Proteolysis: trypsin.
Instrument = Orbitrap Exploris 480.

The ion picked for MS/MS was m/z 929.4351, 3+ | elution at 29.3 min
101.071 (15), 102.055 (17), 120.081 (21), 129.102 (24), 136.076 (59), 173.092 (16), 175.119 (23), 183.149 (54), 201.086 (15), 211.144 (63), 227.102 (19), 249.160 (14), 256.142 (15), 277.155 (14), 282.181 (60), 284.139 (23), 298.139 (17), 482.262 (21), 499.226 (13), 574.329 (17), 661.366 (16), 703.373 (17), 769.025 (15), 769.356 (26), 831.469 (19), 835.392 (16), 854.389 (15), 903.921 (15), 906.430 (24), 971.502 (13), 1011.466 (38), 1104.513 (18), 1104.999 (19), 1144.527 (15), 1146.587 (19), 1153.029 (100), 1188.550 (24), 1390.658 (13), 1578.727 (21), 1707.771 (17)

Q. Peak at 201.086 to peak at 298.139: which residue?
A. It works out to 97.053, which fits proline (P) (residue mass 97.053).

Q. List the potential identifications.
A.
- AEPLAPWSQVEGMEDWEKESALQR, 90%

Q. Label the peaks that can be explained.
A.
| m/z | ion |
|---|---|
| 175.119 | y1 |
| 574.329 | y5 |
| 703.373 | y6 |
| 831.469 | y7 |
| 1146.587 | y9 |
| 1390.658 | y11 |
| 1578.727 | y13 |
| 1707.771 | y14 |
| 854.389 | y14++ |
| 903.921 | y15++ |
| 1011.466 | y17++ |
| 1104.513 | y18++ |
| 1153.029 | y19++ |
| 1188.550 | y20++ |
| 201.086 | b2 |
| 298.139 | b3 |
| 482.262 | b5 |
| 1144.527 | y19-NH3++ |
| 173.092 | a2 |
| 183.149 | int PL-CO |
| 211.144 | int PL |
| 227.102 | int EP |
| 256.142 | int PW-CO |
| 282.181 | int PLA |
| 284.139 | int PW |
| 499.226 | int PWSQ |
| 101.071 | imm Q |
| 102.055 | imm E |

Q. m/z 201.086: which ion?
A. That's b2 at m/z 201.086, in other words the first 2 residues (AE), charge 1+.

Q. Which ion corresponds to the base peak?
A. It is y19++ at m/z 1153.029: the last 19 residues (PWSQVEGMEDWEKESALQR), charge 2+.

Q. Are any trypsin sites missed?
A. Yes; the enzyme missed 1, after K18.

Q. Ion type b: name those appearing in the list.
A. b2, b3 and b5.